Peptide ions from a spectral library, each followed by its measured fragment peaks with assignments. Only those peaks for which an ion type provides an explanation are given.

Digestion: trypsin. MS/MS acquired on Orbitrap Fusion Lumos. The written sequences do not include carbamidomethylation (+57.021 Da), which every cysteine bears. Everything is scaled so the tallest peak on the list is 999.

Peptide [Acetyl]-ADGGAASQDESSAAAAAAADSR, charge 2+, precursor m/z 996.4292
343.124 = 999 b4+
262.150 = 929 y2+
414.161 = 756 b5+
1507.657 = 376 y16+
1292.568 = 366 y14+
1048.501 = 344 y12+
590.288 = 320 y6+
732.362 = 318 y8+
661.325 = 307 y7+
286.103 = 303 b3+
803.399 = 302 y9+
519.252 = 296 y5+
485.198 = 265 b6+
1177.540 = 254 y13+
961.466 = 243 y11+
874.433 = 206 y10+
1420.619 = 153 y15+
448.214 = 129 y4+
325.113 = 114 b4-H2O+
377.176 = 113 y3+
1578.696 = 106 y17+
230.076 = 100 internal DGG
396.150 = 86 b5-H2O+
1403.599 = 78 y15-NH3+
175.119 = 75 y1+
301.114 = 75 internal DGGA
572.225 = 75 b7+
229.081 = 72 b2+
216.097 = 46 internal SQ
1159.537 = 43 y13-H2O+
460.168 = 40 internal SQDE
554.222 = 38 b7-H2O+
245.123 = 38 y2-NH3+
402.162 = 37 internal ASQD
331.122 = 36 internal SQD
1402.626 = 33 y15-H2O+
467.188 = 33 b6-H2O+
1274.553 = 31 y14-H2O+
158.092 = 27 y1-NH3+
1489.656 = 27 y16-H2O+
797.305 = 26 b9-H2O+
244.139 = 24 y2-H2O+
285.155 = 22 internal AAAA
926.353 = 22 b10-H2O+
214.117 = 21 internal AAA
314.099 = 21 internal DES-H2O
332.110 = 21 internal DES
815.310 = 20 b9+
244.092 = 20 internal QD
502.226 = 20 y5-NH3+
186.087 = 19 internal GGA
360.151 = 19 y3-NH3+
682.278 = 18 b8-H2O+
373.134 = 18 internal QDE
1030.485 = 16 y12-H2O+
114.054 = 15 b1+
1560.694 = 14 y17-H2O+
245.075 = 14 internal DE
1013.381 = 14 b11-H2O+
644.302 = 14 y7-NH3+
943.457 = 13 y11-H2O+
200.102 = 12 internal GAA
230.113 = 12 internal AAS
159.075 = 12 internal AS
Confidence: very high

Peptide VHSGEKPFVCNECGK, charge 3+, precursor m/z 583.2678
1110.469 = 999 y9+
1648.715 = 636 y14+
237.134 = 633 b2+
129.102 = 625 y1-H2O+
1511.656 = 582 y13+
767.277 = 432 y6+
1630.702 = 408 y14-H2O+
110.071 = 312 imm H
866.347 = 310 y7+
1013.416 = 199 y8+
364.165 = 186 y3+
209.139 = 164 a2+
1238.563 = 164 y10+
607.248 = 116 y5+
204.134 = 86 y2+
217.133 = 85 internal PF-CO
225.098 = 79 internal HS
245.128 = 77 internal PF
1093.441 = 68 y9-NH3+
147.113 = 61 y1+
324.167 = 56 b3+
404.123 = 53 internal CNE
747.826 = 50 y13-NH3++
510.232 = 50 b5+
344.195 = 45 internal PFV
493.211 = 43 y4+
750.260 = 40 y6-NH3+
186.123 = 40 y2-H2O+
747.322 = 39 y13-H2O++
133.043 = 38 imm C(cam)
402.199 = 38 internal SGEK
411.162 = 37 internal HSGE
274.102 = 35 internal SGE
638.325 = 31 b6+
475.196 = 30 y4-H2O+
306.155 = 30 b3-H2O+
275.078 = 30 internal CN
130.086 = 29 y1-NH3+
882.456 = 23 b8+
432.725 = 22 b8-H2O++
815.854 = 22 y14-H2O++
590.225 = 22 y5-NH3+
441.722 = 20 b8++
297.155 = 19 internal GEK-H2O
244.094 = 17 internal NE
315.166 = 17 internal GEK
102.055 = 17 imm E
120.080 = 15 imm F
145.061 = 12 internal SG
Confidence: very high

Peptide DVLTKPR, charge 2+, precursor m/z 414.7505
614.397 = 999 y5+
187.107 = 831 a2+
501.314 = 781 y4+
215.102 = 226 b2+
400.265 = 203 y3+
272.171 = 179 y2+
255.145 = 118 y2-NH3+
175.119 = 82 y1+
596.386 = 74 y5-H2O+
597.370 = 49 y5-NH3+
215.137 = 43 internal LT
187.144 = 40 internal LT-CO
713.464 = 39 y6+
230.150 = 37 internal TK
828.498 = 37 p+
212.138 = 27 internal TK-H2O
483.308 = 23 y4-H2O+
484.286 = 17 y4-NH3+
405.747 = 16 p-H2O++
328.187 = 15 b3+
348.234 = 15 y6-H2O++
157.108 = 14 y1-H2O+
383.237 = 14 y3-NH3+
112.087 = 13 imm R-NH3
Confidence: very high

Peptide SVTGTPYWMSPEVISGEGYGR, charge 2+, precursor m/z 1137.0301
1163.566 = 999 y11+
1250.598 = 901 y12+
1381.638 = 599 y13+
1567.718 = 385 y14+
261.123 = 298 internal PY
725.320 = 267 y7+
447.202 = 259 internal PYW
838.402 = 223 y8+
452.224 = 219 y4+
233.128 = 179 internal PY-CO
937.472 = 175 y9+
1827.848 = 130 y16+
159.112 = 125 a2+
428.212 = 106 b5-H2O+
578.242 = 98 internal PYWM
638.288 = 97 y6+
187.107 = 93 b2+
159.091 = 88 imm W
260.124 = 80 internal TGT
159.076 = 79 internal TG
665.274 = 78 internal PYWMS
327.166 = 74 b4-H2O+
688.322 = 65 b7-H2O+
242.113 = 59 internal TGT-H2O
1232.584 = 58 y12-H2O+
326.171 = 57 internal PEV
288.156 = 47 b3+
446.223 = 46 b5+
175.119 = 44 y1+
136.075 = 39 imm Y
350.147 = 37 internal YW
581.270 = 37 y5+
232.137 = 34 y2+
708.299 = 33 y7-NH3+
1066.514 = 32 y10+
1809.817 = 29 y16-H2O+
1363.630 = 28 y13-H2O+
874.408 = 26 b8-H2O+
395.201 = 26 y3+
270.144 = 26 b3-H2O+
413.203 = 25 internal SPEV
322.153 = 25 internal YW-CO
418.227 = 24 a5+
227.102 = 23 internal PE
345.176 = 23 b4+
405.159 = 23 internal WMS
525.266 = 22 b6-H2O+
201.123 = 21 internal VT
158.091 = 18 y1-NH3+
181.097 = 18 internal TP-H2O
621.262 = 15 y6-NH3+
821.385 = 14 y8-NH3+
199.107 = 13 internal TP
Confidence: very high